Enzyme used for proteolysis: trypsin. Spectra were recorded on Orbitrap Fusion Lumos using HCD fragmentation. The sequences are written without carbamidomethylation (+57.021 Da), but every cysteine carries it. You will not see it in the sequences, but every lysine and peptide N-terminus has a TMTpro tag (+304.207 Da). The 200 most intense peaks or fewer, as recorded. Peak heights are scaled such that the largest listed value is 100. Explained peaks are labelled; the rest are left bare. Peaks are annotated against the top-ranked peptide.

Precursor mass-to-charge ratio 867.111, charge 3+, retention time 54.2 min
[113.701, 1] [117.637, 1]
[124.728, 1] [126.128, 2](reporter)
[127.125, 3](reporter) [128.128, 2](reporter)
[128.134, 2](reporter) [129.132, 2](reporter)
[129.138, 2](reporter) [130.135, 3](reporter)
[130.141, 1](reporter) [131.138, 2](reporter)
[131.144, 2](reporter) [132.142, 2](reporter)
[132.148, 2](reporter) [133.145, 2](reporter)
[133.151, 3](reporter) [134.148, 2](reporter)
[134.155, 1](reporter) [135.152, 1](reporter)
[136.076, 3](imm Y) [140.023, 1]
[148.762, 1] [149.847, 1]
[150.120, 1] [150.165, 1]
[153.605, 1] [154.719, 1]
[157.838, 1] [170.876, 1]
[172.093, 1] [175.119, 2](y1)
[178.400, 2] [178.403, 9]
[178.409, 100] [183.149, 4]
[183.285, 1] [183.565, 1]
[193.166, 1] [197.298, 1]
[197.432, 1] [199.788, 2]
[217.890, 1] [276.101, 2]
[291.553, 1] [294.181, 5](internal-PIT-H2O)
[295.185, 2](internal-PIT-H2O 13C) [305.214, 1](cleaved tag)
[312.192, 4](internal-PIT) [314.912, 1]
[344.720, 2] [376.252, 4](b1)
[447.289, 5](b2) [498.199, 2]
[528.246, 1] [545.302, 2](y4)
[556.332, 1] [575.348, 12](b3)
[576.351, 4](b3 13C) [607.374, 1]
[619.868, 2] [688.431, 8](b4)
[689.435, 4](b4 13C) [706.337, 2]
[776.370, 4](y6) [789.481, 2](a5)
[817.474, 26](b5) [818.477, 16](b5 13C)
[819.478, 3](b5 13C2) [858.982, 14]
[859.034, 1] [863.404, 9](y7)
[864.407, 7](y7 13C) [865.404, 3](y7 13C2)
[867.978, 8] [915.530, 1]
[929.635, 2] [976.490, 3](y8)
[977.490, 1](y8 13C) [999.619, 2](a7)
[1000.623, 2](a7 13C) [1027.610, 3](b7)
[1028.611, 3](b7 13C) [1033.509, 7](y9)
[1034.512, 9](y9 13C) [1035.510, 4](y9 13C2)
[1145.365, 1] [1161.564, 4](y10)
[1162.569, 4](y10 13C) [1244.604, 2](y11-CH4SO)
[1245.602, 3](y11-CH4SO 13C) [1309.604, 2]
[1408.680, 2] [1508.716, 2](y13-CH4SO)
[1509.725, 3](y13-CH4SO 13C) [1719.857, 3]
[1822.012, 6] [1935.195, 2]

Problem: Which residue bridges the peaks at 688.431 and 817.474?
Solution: The gap is 129.043, which matches glutamate (E), residue mass 129.043.

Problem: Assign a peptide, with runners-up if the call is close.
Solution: AAQLEPITYM(+15.99)QGLSACEQIR
Confidence: 0.99

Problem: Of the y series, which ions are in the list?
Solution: y1, y4, y6, y7, y8, y9 and y10.

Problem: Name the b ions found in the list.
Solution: b1, b2, b3, b4, b5 and b7.